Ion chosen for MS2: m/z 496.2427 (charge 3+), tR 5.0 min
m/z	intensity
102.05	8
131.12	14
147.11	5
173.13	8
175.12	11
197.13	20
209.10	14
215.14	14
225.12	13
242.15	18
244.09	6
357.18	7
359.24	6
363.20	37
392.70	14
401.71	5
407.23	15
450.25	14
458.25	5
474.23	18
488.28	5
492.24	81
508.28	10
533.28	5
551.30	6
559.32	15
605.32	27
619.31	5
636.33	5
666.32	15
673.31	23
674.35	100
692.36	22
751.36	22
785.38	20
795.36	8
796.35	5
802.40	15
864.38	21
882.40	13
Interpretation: AHQITDESLESTR, 99%
PTMs: none | Elemental formula: C60H99N19O25 | Precursor mass error: +0.2 ppm | Matched intensity: 66% | Measured neutral mass: 1485.706 Da
What each peak is: 674.35 [y6-H2O], 492.24 [y4], 363.20 [y3], 605.32 [y5], 692.36 [y6], 864.38 [b8-H2O], 197.13 [internal IT-H2O], 242.15 [internal QI], 474.23 [y4-H2O], 666.32 [b6], 215.14 [internal IT], 209.10 [b2], 450.25 [b4], 882.40 [b8], 175.12 [y1], 102.05 [E immonium], 795.36 [b7], 533.28 [b5-H2O]

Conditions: Cell lysate digested and fractionated offline (about 48 fractions); fractions analysed by LC-MS/MS on an Orbitrap Fusion Lumos, processed with MaxQuant. Proteolysis: trypsin. The data come from Orbitrap Fusion Lumos.